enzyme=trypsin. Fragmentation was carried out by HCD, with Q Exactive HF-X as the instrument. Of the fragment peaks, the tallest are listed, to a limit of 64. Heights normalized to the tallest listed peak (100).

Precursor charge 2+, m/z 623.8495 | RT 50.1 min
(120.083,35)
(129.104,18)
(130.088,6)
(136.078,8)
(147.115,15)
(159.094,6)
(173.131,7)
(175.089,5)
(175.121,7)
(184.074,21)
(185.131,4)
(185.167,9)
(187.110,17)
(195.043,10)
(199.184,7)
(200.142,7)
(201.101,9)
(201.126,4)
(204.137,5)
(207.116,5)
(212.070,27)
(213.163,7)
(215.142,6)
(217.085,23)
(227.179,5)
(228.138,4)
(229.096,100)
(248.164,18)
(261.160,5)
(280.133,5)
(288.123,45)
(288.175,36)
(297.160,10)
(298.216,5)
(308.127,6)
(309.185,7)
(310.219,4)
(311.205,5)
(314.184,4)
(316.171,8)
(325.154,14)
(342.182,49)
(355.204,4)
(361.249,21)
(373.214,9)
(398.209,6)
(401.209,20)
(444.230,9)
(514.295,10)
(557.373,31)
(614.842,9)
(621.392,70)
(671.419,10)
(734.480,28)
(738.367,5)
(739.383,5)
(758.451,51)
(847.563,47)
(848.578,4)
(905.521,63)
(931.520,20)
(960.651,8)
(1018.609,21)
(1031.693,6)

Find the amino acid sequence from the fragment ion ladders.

Precursor neutral mass is 1245.684 Da (m/z 623.8495, charge state 2+).

y series from the C-terminal end, starting value H2O + H+ (19.018):
y1 147.115: +128.097 = K
y2 248.164: +101.049 = T
y3 361.249: +113.085 = L/I
y5 557.373: +196.124 = a gap that may be P + V (this step gives no order)
y6 671.419: +114.046 = N
y7 758.451: +87.032 = S
y8 905.521: +147.070 = F
y9 1018.609: +113.088 = L/I
Final y -> MH+: 228.08 = a gap that may be M + P, or N + N (this step gives no order)

b series, read from the N-terminus, beginning at a proton (1.007):
b2 229.096: +228.089 = a gap that may be M + P, or N + N (this step gives no order)
b3 342.182: +113.086 = L/I

Reading, N- to C-terminus: (228.089 Da)LFSN(196.124 Da)LTK (unresolved stretches are given as masses). Read L as L or I.

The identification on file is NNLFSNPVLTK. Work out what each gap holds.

228.089: NN, 228.086 by calculation
196.124: PV, 196.121 by calculation
Its calculated mass is 1245.672 Da, and the precursor gives 1245.684.

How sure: almost certain
Peak assignments: y1 at 147.115, y2 at 248.164, y3 at 361.249, y5 at 557.373, y6 at 671.419, y7 at 758.451, y8 at 905.521, y9 at 1018.609, b2 at 229.096, b3 at 342.182, y1-H2O at 129.104, y1-NH3 at 130.088, b2-NH3 at 212.070, b3-NH3 at 325.154, a2 at 201.101, a3 at 314.184, precursor-H2O²⁺ at 614.842, internal VL-CO at 185.167, internal NL-CO at 200.142, internal VL at 213.163, internal LT at 215.142, internal NL at 228.138, internal PVL at 310.219, internal SNPV at 398.209, F immonium at 120.083